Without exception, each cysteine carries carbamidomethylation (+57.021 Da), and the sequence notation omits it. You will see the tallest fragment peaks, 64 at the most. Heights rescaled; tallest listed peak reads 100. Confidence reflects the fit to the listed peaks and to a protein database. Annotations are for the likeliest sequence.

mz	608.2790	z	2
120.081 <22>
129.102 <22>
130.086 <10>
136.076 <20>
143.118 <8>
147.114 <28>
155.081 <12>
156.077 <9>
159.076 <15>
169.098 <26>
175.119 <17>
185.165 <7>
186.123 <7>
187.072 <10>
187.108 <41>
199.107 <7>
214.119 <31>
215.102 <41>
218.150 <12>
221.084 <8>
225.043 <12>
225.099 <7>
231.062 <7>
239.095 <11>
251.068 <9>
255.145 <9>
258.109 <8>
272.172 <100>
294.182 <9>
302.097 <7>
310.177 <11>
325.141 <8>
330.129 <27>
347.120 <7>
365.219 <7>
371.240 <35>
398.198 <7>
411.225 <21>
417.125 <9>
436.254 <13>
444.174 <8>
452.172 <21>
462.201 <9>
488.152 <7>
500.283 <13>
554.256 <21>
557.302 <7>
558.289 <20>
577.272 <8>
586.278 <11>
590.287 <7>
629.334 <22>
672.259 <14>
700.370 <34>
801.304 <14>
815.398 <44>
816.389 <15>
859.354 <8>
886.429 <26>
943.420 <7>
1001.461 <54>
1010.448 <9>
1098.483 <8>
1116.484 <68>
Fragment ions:
147.114 → y1
310.177 → y2
411.225 → y3
558.289 → y4
629.334 → y5
700.370 → y6
815.398 → y7
886.429 → y8
1001.461 → y9
1116.484 → y10
215.102 → b2
330.129 → b3
129.102 → y1-H2O
130.086 → y1-NH3
1098.483 → y10-H2O
187.108 → a2
159.076 → DA-CO internal
187.072 → DA internal
231.062 → DD internal
258.109 → ADA internal
302.097 → DDA internal
417.125 → DDAD internal
120.081 → imm(F)
136.076 → imm(Y)
Call: VDDADAAFTYK [almost certain, 99%]
PTMs: none | Theoretical neutral mass: 1214.5455 Da | Error: -1.7 ppm | Intensity explained: 51% | Backbone bonds with an ion: 10 of 10 | From protein: DNA, SC009 (AO090009000063, Q2UV35) | Residues: 251-261 | Precursor neutral mass: 1214.543 Da | Residues the ladder does not order: none

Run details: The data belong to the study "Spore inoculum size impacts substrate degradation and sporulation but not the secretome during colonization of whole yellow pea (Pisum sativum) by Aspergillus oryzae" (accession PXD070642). The study covers Lathyrus oleraceus and Aspergillus oryzae RIB40. Sample details: material: aqueous extract of colonized pea; time: 7 days; medium: whole yellow pea (solid-state fermentation). Digestion: trypsin. The instrument was Orbitrap Exploris 480.